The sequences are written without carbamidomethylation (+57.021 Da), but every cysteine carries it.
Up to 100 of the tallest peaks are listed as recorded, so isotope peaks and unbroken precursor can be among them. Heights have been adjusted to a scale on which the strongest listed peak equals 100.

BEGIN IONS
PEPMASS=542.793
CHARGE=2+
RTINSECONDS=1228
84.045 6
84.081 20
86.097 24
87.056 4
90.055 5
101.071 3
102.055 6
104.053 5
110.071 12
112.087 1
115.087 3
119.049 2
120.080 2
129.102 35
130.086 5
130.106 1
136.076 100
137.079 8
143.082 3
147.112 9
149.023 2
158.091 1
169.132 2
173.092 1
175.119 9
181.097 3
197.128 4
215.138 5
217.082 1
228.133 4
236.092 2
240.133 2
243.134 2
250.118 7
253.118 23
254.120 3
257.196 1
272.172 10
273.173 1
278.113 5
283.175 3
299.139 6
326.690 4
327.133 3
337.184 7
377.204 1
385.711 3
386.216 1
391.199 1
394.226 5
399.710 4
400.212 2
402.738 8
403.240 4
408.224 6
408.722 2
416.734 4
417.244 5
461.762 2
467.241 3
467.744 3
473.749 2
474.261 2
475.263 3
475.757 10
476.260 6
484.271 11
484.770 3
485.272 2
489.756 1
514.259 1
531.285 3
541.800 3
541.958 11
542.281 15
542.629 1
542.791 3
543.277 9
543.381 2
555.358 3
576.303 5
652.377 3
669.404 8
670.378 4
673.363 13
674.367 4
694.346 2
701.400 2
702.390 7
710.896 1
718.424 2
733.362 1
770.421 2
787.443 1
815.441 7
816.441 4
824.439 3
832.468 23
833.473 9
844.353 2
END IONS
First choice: KKANLNYYA (99%)
Modified residues: none
Protein: AAA+ ATPase domain-containing protein (100115023, A0A7M7GEU2)
Species: Nasonia vitripennis
What each peak is:
mz,ion
90.06,y1 +A
253.12,y2 +Y
257.20,b2 +KK
555.36,b5 +ANL
669.40,b6 +N
832.47,b7 +Y
416.73,b7^2
652.38,b6-17
326.69,b6-17^2
815.44,b7-17
408.22,b7-17^2
489.76,b8-17^2
542.79,prec^2
391.20,int(LNY)
84.08,imm(K-17)
86.10,imm(L/I)
87.06,imm(N)
136.08,imm(Y)
137.08,imm(Y)+i
254.12,y2+i
408.72,b7-17^2+i
816.44,b7-17+i
833.47,b7+i

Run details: The sample under study is from Nasonia vitripennis. Proteins were cut into peptides with trypsin. Acquisition was done on Q Exactive HF.